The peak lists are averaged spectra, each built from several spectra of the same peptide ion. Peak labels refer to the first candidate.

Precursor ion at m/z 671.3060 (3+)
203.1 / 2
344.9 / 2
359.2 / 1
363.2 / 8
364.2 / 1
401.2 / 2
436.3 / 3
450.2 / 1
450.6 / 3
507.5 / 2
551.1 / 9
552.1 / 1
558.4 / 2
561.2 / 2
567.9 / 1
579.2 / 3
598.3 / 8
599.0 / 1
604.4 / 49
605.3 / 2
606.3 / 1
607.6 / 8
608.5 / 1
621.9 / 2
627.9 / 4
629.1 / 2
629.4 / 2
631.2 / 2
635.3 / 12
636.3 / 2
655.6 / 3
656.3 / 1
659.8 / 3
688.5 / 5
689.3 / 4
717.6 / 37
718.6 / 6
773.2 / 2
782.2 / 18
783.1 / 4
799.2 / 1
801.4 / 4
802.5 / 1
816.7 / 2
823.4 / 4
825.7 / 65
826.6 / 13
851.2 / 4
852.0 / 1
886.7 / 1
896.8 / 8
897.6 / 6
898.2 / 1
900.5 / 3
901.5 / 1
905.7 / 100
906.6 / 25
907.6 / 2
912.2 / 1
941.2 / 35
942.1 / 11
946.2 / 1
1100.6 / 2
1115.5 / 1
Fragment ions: y3 +TC[Carbamidomethyl]R 436.3; y5 +HD 688.5; y6 +I 801.4; y7 +V 900.5; y8^2 +I 507.5; y10^2 +LS 607.6; y12^2 +GY 717.6; y13^2 +E 782.2; y14^2 +S 825.7; y15^2 +C[Carbamidomethyl] 905.7; y15^3 604.4; y16^2 +A 941.2; y16^3 627.9; b3 +MAC[Carbamidomethyl] 363.2; b5 +SE 579.2; b5-18 561.2; b3 13C 364.2; y6 13C 802.5; y7 13C 901.5
Putative peptide: MAC[Carbamidomethyl]SEGYLSIVIHDTC[Carbamidomethyl]R
Estimated confidence: 99%
Other candidates: nothing close
Mods: carbamidomethylation on C3 and carbamidomethylation on C16
Calculated mass: 2010.8962 Da
Cleavages seen: 11 of 16
Source protein: Albumin (ALB, P19121)
Stretches of unproven order: G6-Y7, L8-S9, H13-D14, T15-R17

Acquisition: The analysed material came from Gallus gallus. Tandem mass spectra were obtained by CID. Fragment masses are of low resolution, good to about 0.5 m/z.